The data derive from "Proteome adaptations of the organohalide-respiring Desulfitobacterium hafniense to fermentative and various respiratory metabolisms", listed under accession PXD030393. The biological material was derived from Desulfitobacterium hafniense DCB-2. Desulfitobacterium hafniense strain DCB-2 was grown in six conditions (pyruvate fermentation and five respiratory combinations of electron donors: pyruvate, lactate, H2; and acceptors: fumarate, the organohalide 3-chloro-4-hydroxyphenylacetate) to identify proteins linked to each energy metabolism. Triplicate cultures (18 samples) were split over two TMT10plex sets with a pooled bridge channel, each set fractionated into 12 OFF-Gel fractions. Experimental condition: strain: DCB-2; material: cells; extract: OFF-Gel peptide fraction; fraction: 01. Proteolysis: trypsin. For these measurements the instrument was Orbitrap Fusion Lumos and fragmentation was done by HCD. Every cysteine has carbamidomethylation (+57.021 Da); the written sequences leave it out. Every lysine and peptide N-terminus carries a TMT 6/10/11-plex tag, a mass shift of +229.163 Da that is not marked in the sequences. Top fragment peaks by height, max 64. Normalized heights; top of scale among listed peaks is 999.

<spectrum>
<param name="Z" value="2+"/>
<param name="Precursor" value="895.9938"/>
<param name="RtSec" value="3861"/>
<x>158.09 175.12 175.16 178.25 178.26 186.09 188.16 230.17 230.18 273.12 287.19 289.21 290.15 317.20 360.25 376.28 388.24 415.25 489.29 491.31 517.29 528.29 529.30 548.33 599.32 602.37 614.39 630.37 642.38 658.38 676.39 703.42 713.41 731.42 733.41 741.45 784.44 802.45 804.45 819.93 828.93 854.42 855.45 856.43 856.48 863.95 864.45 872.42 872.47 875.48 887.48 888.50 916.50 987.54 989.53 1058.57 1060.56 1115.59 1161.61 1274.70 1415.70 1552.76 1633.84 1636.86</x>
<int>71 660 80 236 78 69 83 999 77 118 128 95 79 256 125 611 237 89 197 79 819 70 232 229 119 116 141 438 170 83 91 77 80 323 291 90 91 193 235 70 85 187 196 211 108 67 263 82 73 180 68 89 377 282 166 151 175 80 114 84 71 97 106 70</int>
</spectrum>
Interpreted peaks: 376.28: y1; 491.31: y2; 548.33: y3; 676.39: y4; 733.41: y5; 804.45: y6; 875.48: y7; 989.53: y8; 1060.56: y9; 1161.61: y10; 1274.70: y11; 317.20: b1; 388.24: b2; 517.29: b3; 630.37: b4; 731.42: b5; 802.45: b6; 916.50: b7; 987.54: b8; 1058.57: b9; 1115.59: b10; 1415.70: b13; 658.38: y4-H2O; 713.41: b5-H2O; 784.44: b6-H2O; 289.21: a1; 360.25: a2; 489.29: a3; 602.37: a4; 703.42: a5; 888.50: a7; 887.48: prec-NH3 2+; 158.09: int. AN-CO; 186.09: int. AN; 230.17: whole tag
Proposed peptides: {"SAELTANAAGQGDK": "confident, 99%"}
Modified residues: only the fixed ones
Formula: C69[13C]8H129N19[15N]2O27
Precursor error: +8.6 ppm
Bond coverage: 13 of 13
Protein: Methyl-accepting chemotaxis sensory transducer (Dhaf_2112, B8FS10)
Residues: 341-354
Protein's organism: Desulfitobacterium hafniense
Measured neutral mass: 1789.973 Da
Stretches of unproven order: none